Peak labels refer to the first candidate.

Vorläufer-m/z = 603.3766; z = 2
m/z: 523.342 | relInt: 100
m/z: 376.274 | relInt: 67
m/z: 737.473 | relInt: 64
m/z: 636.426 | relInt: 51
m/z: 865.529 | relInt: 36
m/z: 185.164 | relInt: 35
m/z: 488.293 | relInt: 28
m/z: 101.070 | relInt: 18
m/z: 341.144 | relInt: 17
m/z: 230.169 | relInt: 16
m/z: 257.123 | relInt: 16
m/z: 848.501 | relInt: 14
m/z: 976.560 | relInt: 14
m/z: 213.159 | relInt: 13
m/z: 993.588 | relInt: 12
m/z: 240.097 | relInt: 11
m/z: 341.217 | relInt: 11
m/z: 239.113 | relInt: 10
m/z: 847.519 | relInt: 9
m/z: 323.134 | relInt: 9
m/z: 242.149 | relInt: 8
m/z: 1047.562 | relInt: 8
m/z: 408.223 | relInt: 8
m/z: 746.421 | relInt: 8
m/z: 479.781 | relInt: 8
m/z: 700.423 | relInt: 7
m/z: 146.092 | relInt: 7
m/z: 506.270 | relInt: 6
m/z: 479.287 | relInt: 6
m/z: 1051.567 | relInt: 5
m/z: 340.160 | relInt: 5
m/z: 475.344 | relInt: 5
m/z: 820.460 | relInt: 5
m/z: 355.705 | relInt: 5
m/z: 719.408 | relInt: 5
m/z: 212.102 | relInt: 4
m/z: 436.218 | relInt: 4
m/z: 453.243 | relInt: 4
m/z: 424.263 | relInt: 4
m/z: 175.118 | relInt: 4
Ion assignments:
376.274: y1 +K(+229.16)
523.342: y2 +F
636.426: y3 +L
737.473: y4 +T
865.529: y5 +Q
993.588: y6 +Q
213.159: b2 +VI
341.217: b3 +Q
847.519: y5-H2O
848.501: y5-NH3
424.263: y5-H2O++
976.560: y6-NH3
488.293: y6-H2O++
185.164: a2
242.149: IQ internal
257.123: QQ internal
101.070: Imm-Q
230.169: tag ion
Peptide matches:
1. VIQQTLFK(+229.16) (99%)
PTMs: a TMT 6/10/11-plex tag on K8
Molecular formula: C54[13C]4H97N12[15N]O14
Matched intensity: 77%
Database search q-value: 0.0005
Protein's organism: Felis catus
Neutral mass: 1204.739 Da

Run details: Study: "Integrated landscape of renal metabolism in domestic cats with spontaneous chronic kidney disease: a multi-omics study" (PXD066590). The sample was sourced from Felis catus. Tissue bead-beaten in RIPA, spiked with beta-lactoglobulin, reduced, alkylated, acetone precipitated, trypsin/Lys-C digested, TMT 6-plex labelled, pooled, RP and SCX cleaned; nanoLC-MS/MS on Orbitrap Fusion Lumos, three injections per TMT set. Experimental condition: material: kidney cortex. Proteins were cut into peptides with trypsin. MS instrument: Orbitrap Fusion Lumos.